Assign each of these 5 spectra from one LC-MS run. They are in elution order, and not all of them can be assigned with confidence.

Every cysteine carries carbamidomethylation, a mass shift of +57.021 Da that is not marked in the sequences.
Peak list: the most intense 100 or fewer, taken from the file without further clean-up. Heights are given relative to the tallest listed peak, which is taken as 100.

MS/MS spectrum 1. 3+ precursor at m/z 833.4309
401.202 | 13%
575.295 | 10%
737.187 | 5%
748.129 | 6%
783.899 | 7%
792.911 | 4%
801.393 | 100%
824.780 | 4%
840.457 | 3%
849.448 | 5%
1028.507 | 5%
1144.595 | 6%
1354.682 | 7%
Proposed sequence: none found
Precursor neutral mass: 2497.271 Da

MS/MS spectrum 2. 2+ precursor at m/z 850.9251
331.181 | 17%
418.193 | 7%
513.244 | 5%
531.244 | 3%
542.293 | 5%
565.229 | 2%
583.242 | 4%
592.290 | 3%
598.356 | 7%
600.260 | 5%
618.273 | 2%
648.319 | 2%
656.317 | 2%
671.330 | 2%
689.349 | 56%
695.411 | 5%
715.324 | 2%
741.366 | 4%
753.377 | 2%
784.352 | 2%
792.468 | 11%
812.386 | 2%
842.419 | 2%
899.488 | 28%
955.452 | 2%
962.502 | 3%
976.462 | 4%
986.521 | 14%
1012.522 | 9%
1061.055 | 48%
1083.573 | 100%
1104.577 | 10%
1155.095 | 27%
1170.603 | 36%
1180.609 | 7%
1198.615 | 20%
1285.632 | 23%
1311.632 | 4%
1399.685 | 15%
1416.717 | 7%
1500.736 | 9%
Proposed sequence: unknown
Precursor neutral mass: 1699.836 Da

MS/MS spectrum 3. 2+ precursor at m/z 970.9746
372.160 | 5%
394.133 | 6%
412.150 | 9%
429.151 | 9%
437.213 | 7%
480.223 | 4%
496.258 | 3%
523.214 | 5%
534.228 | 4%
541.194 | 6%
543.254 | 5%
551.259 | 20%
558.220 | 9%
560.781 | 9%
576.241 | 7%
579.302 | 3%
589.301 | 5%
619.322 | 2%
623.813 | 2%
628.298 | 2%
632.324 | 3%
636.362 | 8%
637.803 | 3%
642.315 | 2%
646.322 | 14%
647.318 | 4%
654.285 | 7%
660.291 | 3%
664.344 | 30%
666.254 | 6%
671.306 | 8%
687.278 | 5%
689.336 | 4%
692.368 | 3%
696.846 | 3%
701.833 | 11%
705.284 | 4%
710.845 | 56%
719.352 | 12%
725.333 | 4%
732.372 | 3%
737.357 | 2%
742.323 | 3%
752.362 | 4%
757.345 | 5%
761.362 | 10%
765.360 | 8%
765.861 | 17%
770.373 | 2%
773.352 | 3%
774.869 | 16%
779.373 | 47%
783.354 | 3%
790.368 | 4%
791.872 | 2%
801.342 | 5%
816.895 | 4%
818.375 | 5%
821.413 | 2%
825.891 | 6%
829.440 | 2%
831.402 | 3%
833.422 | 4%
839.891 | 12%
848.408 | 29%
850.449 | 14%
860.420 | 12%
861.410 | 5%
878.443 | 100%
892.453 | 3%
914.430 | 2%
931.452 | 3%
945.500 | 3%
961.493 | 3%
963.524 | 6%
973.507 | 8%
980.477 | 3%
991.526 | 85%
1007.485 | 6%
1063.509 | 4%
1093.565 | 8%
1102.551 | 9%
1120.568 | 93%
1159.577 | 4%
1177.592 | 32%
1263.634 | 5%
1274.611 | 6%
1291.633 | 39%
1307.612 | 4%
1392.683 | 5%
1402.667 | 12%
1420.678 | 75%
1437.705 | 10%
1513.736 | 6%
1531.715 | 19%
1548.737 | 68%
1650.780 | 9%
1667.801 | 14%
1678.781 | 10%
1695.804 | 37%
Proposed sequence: none found
Precursor neutral mass: 1939.935 Da

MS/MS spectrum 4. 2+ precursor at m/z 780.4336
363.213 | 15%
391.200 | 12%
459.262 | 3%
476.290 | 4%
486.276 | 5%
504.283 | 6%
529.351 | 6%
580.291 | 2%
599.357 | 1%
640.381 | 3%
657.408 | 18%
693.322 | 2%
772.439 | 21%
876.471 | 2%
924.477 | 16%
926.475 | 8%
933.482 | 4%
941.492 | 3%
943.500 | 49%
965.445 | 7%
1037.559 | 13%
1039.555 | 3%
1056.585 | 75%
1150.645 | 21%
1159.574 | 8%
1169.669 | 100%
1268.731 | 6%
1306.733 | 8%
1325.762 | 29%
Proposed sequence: unidentified
Precursor neutral mass: 1558.853 Da

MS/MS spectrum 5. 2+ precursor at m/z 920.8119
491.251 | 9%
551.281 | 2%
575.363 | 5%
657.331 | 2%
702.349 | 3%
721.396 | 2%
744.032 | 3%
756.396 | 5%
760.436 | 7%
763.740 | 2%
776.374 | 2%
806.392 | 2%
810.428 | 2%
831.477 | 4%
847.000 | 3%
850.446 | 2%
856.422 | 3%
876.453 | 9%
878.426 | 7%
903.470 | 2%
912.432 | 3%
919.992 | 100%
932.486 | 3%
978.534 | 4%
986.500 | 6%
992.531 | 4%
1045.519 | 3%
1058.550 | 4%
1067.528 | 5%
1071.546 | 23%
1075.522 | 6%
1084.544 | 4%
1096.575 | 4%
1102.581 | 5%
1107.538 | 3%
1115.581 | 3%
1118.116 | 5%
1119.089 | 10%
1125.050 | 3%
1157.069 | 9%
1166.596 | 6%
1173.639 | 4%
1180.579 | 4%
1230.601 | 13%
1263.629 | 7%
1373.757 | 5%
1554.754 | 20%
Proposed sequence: no reliable match
Precursor neutral mass: 1839.609 Da

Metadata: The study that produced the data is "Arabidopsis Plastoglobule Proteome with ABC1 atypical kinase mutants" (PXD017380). Taxon: Arabidopsis thaliana. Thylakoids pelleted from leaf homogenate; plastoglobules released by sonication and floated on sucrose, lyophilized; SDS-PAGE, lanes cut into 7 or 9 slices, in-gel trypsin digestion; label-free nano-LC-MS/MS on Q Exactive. The sample: strain: Col-0; time: 2.5 weeks growth; medium: soil, 16 hour photoperiod. Enzyme: trypsin. The instrument was Q Exactive.